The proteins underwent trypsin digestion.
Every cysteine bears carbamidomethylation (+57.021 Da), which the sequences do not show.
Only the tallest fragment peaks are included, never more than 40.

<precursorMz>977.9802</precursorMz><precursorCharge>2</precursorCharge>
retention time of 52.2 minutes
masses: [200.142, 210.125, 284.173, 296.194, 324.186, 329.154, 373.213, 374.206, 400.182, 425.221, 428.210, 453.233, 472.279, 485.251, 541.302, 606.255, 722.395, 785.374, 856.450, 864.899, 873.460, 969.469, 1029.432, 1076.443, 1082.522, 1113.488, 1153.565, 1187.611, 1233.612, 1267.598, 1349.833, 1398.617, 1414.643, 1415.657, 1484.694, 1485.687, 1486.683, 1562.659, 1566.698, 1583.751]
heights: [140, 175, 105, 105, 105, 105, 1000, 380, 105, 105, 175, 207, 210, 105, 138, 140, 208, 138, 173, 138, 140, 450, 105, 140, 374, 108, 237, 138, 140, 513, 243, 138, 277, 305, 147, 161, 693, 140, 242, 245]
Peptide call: QVIEAFNASCLSYVPEK [confident]
PTMs: only the fixed ones
Elemental formula: C87H135N21O28S
Cleavages seen: 8 of 16
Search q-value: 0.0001
Order not fixed by the main ion series: Q1-E4, S9-L11, S12-Y13, P15-K17
Fragment matches:
m/z 373.21: y3
m/z 472.28: y4
m/z 722.40: y6
m/z 1082.52: y9
m/z 1153.57: y10
m/z 1267.60: y11
m/z 1414.64: y12
m/z 1485.69: y13
m/z 541.30: b5
m/z 873.46: b8
m/z 1233.61: b11
m/z 210.13: b2-H2O
m/z 324.19: b3-NH3
m/z 453.23: b4-NH3
m/z 785.37: b7-NH3
m/z 856.45: b8-NH3
m/z 200.14: a2
m/z 969.47: prec-NH3^2
m/z 1415.66: y12+i